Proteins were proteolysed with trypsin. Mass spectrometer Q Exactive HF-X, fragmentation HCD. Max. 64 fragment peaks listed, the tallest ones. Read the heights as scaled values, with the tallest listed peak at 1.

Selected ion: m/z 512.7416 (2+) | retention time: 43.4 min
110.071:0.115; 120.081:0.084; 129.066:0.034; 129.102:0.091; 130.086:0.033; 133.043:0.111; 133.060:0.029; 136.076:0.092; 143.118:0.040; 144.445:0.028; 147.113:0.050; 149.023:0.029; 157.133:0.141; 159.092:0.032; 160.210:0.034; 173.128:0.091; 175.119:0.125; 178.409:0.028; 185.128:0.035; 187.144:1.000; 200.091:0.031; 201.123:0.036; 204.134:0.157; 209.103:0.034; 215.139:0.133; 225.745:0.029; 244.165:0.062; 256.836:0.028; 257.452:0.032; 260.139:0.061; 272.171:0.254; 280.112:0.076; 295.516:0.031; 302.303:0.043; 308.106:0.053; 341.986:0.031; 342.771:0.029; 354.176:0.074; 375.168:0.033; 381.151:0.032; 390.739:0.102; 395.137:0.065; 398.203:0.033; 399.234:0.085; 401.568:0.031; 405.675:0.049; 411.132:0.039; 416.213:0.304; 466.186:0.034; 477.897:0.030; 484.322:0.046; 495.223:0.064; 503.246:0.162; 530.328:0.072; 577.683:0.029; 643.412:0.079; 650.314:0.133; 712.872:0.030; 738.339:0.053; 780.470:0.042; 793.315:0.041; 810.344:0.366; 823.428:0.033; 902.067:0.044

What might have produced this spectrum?
TIC(cam)FSPDGK, probability 0.99

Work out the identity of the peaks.
147.113: y1; 204.134: y2; 416.213: y4; 503.246: y5; 650.314: y6; 810.344: y7; 405.675: y7++; 215.139: b2; 375.168: b3; 129.102: y1-H2O; 130.086: y1-NH3; 398.203: y4-H2O; 793.315: y7-NH3; 187.144: a2; 280.112: int. C(cam)F-CO; 308.106: int. C(cam)F; 395.137: int. C(cam)FS; 120.081: Imm-F; 133.043: Imm-C(cam)

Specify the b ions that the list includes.
b2 and b3.

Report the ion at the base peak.
The identity of the m/z 187.144 peak is a2: the first 2 residues (TI), charge 1+, minus CO.